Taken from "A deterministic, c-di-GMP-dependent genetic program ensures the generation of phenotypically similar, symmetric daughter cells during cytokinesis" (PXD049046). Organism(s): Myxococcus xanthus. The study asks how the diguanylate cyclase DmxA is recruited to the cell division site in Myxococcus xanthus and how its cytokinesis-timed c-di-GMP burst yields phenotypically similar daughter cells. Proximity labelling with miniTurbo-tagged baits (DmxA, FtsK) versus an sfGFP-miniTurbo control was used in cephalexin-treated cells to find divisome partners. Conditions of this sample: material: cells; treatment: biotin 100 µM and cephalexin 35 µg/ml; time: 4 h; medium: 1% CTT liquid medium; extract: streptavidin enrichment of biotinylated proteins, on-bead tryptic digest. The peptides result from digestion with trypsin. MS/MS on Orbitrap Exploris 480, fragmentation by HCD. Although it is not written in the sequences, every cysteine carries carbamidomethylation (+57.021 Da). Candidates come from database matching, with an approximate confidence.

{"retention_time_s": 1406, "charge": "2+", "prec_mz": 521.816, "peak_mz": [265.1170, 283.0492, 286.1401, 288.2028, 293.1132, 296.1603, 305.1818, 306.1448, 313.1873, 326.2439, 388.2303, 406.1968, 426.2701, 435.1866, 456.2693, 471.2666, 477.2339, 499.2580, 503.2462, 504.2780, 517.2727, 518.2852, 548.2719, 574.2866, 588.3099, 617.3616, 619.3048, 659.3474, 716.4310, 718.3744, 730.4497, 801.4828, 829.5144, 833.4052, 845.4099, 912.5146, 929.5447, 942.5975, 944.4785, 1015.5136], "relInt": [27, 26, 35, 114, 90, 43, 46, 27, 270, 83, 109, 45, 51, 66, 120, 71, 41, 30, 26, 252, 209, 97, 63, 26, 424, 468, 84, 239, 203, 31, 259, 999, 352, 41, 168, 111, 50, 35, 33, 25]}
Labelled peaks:
y2 288.2028
y4 504.2780
y5 617.3616
y6 730.4497
y7 801.4828
y8 929.5447
b3 313.1873
b4 426.2701
y8-NH3 912.5146
y8-H2O++ 456.2693
b3-NH3 296.1603
Proposed peptides: {"LQALISEIR": "almost certain"}
PTMs: none
Calculated monoisotopic mass: 1041.6182 Da
Matched intensity: 50%
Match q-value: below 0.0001
Protein's organism: Myxococcus xanthus
Precursor neutral mass: 1041.617 Da
Residues the ladder does not order: S6-E7, I8-R9
Likely co-fragmented peptide: AAYELAVDAAAENVR, charge 3, m/z 521.60; its peaks: b3 306.1448, y3 388.2303, b4 435.1866, y4 517.2727, b5 548.2719, y5 588.3099, b6 619.3048, y6 659.3474, b7 718.3744, b8 833.4052, y8 845.4099, y9 944.4785, y10 1015.5136